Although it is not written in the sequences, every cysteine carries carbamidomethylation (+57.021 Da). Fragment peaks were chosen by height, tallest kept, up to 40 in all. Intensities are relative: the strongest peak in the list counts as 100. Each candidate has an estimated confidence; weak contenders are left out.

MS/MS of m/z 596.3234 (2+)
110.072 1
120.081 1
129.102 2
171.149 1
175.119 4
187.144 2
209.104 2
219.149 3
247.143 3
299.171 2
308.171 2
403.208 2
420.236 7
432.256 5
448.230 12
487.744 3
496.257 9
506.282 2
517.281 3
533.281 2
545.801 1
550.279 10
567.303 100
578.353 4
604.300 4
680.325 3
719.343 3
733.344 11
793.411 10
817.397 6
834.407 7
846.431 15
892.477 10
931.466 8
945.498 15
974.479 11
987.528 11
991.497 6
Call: FVVIEGDERK (99%)
Modifications: none; Elemental formula: C53H86N14O17; Cleavages seen: 5 of 9; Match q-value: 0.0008
Peak identities:
- 120.081: immonium F
- 129.102: y1-H2O
- 219.149: a2
- 247.143: b2
- 432.256: y3
- 604.300: y5
- 733.344: y6
- 846.431: y7
- 945.498: y8

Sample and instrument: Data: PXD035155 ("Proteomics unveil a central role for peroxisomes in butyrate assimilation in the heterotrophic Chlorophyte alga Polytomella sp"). Origin (species): Polytomella sp. SAG 198.80. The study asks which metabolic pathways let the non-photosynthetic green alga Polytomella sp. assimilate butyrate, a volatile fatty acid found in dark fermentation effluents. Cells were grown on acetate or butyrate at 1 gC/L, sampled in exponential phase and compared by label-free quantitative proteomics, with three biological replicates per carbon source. Recorded for this sample: strain: SAG 198.80; material: cells; medium: HBP medium with butyrate (1 gC/L); time: exponential growth phase. Cleaved with trypsin. Spectra from Q Exactive HF.